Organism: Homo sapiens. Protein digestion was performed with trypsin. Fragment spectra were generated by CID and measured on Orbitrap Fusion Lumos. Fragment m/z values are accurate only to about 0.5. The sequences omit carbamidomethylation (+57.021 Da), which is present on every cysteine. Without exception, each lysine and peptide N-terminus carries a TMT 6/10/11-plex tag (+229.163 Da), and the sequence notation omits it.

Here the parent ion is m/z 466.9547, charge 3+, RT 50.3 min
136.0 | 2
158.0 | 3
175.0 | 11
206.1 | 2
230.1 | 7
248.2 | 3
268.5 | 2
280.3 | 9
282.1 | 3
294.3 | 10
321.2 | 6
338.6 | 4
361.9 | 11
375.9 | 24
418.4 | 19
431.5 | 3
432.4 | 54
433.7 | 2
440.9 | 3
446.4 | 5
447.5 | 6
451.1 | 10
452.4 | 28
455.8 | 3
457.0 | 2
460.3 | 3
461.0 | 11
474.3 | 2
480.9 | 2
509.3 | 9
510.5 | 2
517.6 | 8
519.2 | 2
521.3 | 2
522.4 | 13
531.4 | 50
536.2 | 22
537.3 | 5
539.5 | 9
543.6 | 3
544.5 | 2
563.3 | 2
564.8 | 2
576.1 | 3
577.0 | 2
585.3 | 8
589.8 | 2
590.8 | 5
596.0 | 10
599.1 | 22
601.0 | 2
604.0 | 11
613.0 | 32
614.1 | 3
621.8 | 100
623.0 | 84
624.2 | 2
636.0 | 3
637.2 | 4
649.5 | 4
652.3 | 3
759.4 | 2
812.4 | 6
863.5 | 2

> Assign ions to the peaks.
136.0 = Imm-Y | 175.0 = y1 | 294.3 = b1²⁺ | 321.2 = y2-NH3 | 375.9 = b2²⁺ | 432.4 = b3²⁺ | 461.0 = precursor-H2O³⁺ | 480.9 = b4²⁺ | 522.4 = b5-H2O²⁺ | 531.4 = b5²⁺ | 536.2 = y4 | 537.3 = y4 13C | 604.0 = b6-H2O²⁺ | 613.0 = b6²⁺ | 649.5 = y5 | 812.4 = y6

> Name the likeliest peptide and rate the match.
KYLPTYR - 99%

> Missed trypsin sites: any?
1 in total, after K1.